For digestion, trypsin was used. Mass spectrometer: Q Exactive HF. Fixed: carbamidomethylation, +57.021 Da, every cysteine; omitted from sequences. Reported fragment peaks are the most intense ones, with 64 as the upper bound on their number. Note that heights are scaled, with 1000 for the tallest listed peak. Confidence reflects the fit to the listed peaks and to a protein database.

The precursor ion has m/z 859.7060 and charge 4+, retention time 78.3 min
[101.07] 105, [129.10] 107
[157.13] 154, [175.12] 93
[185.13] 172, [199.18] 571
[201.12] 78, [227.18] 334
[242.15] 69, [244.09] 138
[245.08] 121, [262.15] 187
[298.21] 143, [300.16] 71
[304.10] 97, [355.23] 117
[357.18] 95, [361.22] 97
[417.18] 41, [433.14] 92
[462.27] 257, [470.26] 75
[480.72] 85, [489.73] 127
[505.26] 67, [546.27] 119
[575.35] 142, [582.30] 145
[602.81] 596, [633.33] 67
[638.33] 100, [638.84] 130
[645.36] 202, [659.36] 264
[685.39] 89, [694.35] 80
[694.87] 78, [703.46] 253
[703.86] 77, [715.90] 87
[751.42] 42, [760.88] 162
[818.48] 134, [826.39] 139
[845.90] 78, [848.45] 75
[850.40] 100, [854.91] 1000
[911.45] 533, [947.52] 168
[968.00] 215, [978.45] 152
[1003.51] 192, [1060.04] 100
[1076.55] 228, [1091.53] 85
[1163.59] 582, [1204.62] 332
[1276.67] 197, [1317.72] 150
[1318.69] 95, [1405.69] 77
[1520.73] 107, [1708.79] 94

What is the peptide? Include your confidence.
ILQDYKSLQDIIAILGMDELSEEDKLTVSR 99%

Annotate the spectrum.
101.07 (imm(Q)); 157.13 (IA-28 internal); 175.12 (y1); 185.13 (IA internal); 199.18 (a2); 201.12 (SL internal); 227.18 (b2); 242.15 (LQ internal); 244.09 (QD internal); 245.08 (DE internal); 262.15 (y2); 298.21 (IIA internal); 304.10 (GMD internal); 355.23 (b3); 357.18 (LQD internal); 361.22 (y3); 417.18 (LGMD internal); 433.14 (GMDE internal); 462.27 (y4); 470.26 (b4); 575.35 (y5); 582.30 (y10^2+); 602.81 (b10^2+); 633.33 (b5); 638.84 (y11^2+); 659.36 (b11^2+); 694.35 (y12-18^2+); 715.90 (b12^2+); 751.42 (b13^2+); 760.88 (y13^2+); 818.48 (y7); 826.39 (y14^2+); 845.90 (y15-18^2+); 848.45 (b7); 854.91 (y15^2+); 911.45 (y16^2+); 947.52 (y8); 968.00 (y17^2+); 1003.51 (y18^2+); 1060.04 (y19^2+); 1076.55 (y9); 1163.59 (y10); 1204.62 (b10); 1276.67 (y11); 1317.72 (b11); 1405.69 (y12); 1520.73 (y13); 1708.79 (y15)